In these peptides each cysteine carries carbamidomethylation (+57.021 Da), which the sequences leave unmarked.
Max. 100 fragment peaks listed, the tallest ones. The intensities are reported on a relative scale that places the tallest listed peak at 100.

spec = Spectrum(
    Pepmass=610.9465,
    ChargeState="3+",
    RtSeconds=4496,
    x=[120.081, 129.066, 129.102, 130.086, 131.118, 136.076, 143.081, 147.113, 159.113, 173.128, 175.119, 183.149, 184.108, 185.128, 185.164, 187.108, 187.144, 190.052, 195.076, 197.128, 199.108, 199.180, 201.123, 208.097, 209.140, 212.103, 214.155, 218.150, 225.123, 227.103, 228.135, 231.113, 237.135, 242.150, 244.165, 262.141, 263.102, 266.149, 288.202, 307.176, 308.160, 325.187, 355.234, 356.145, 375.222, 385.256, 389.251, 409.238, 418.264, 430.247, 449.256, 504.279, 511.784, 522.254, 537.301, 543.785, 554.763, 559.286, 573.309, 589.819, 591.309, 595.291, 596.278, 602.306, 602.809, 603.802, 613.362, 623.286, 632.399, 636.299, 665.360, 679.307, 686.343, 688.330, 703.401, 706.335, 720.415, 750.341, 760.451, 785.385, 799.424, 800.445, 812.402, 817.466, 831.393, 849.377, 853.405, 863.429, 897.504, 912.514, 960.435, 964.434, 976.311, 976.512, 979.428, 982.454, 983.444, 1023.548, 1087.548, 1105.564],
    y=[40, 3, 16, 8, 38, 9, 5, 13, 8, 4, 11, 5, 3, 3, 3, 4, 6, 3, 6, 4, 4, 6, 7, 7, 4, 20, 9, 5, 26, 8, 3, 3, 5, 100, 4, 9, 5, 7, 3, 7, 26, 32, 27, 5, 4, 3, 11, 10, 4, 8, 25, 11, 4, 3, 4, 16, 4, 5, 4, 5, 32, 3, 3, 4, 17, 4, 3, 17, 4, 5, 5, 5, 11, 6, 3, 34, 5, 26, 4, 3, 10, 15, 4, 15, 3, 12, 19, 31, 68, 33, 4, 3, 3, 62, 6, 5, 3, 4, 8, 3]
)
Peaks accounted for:
- y1, 175.119
- y2, 288.202
- y3, 389.251
- y4, 504.279
- y5, 591.309
- y6, 706.335
- y7, 853.405
- y8, 982.454
- b5, 623.286
- b7, 849.377
- y6-H2O, 688.330
- y8-H2O, 964.434
- b4-CH4SO, 430.247
- b5-CH4SO, 559.286
- b7-CH4SO, 785.385
- a5, 595.291
- immonium F, 120.081
Interpretation: KFAM(ox)EPEEFDSDTLR, firm
Modified residues: oxidation on M4 | Formula: C79H119N19O29S | Theoretical neutral mass: 1829.8142 Da | Error: +1.9 ppm | Intensity explained: 19% | Bond coverage: 9 of 14 | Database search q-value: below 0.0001 | Protein: Protein disulfide-isomerase A4 (PDIA4, P13667) | Organism: Homo sapiens | Neutral mass: 1829.818 Da | Residues whose order the peaks leave open: K1-E5, P6-E7

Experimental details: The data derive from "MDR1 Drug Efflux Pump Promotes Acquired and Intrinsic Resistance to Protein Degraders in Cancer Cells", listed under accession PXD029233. Sample species: Homo sapiens. Cleavage enzyme: trypsin. These are HCD spectra.